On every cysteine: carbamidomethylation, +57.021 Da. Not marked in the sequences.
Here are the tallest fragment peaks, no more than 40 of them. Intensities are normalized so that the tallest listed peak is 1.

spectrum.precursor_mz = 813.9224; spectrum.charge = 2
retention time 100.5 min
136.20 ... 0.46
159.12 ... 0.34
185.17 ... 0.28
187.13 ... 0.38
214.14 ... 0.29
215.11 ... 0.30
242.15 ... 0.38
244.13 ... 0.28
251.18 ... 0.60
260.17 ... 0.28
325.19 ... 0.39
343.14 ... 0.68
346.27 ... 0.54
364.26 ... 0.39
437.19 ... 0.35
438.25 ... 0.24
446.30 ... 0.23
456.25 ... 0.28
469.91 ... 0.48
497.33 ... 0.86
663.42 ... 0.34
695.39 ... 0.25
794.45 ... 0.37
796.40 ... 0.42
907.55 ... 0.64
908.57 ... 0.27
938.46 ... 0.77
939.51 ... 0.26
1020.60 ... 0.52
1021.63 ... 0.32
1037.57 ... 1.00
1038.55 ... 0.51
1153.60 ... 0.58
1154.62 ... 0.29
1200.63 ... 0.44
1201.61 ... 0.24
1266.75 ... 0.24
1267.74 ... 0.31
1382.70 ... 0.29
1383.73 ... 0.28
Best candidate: TGTTLDEIWLHILD
Estimated confidence: secure, 99%
Modified residues: none
Elemental formula: C74H115N17O24
Error: +0.1 ppm
Matched intensity: 31%
Cleavages seen: 7 of 13
Protein: Myomesin-3 (MYOM3, Q5VTT5)
Neutral mass: 1625.830 Da
Cleavage: one end was not made by the enzyme
Peak assignments: 242.15 b3-H2O; 260.17 b3; 343.14 b4-H2O; 446.30 a5; 456.25 b5-H2O; 497.33 y4; 796.40 y6; 1038.55 y8; 1153.60 y9; 1154.62 y9 isotope; 1266.75 y10; 1267.74 b11

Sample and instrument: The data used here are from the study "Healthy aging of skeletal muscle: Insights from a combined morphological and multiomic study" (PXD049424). organism=Homo sapiens. Recorded for this sample: material: skeletal muscle biopsy; clinical group: healthy (no neuromuscular disorder); extract: whole tissue protein lysate, tryptic digest. Proteins were cut into peptides with trypsin. The mass spectrometer used was Orbitrap Fusion Lumos, with HCD as the fragmentation method. Fragment tolerance: 0.5 m/z.